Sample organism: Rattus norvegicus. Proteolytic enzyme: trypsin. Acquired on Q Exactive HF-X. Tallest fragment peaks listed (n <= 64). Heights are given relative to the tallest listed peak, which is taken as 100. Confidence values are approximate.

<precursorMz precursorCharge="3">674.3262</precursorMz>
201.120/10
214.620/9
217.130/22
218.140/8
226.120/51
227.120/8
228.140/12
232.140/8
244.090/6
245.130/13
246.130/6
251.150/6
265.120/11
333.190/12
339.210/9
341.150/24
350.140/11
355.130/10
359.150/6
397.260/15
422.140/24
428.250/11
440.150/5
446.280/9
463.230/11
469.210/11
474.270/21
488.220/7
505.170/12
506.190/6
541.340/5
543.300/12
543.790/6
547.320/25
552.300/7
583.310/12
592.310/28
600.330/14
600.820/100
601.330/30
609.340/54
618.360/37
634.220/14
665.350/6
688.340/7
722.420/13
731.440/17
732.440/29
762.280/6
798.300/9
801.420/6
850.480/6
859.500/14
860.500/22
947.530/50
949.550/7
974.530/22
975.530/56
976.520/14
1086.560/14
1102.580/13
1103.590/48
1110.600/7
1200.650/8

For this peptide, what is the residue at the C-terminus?
That is lysine (K).

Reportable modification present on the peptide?
The answer is yes: oxidation on M3.

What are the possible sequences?
1. EYM[Oxidation]TEQIYPQIPDHLK (99%)

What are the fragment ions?
a_2: 265.120
y_3: 397.260
b_3-H2O: 422.140
b_3: 440.150
int IPDH: 463.230
y_8^2+: 474.270
int M[Oxidation]TEQ: 506.190
y_5-NH3: 592.310
y_5: 609.340
int PQIPDH: 688.340
y_6: 722.420
b_6: 798.300
y_7: 850.480
y_8: 947.530
y_9: 1110.600

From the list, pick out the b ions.
b3 and b6.

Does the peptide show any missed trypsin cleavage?
None present.

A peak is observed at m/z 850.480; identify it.
The ion y_7 accounts for m/z 850.480: the last 7 residues (QIPDHLK), charge 1+.

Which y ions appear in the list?
y3, y5, y6, y7, y8 and y9.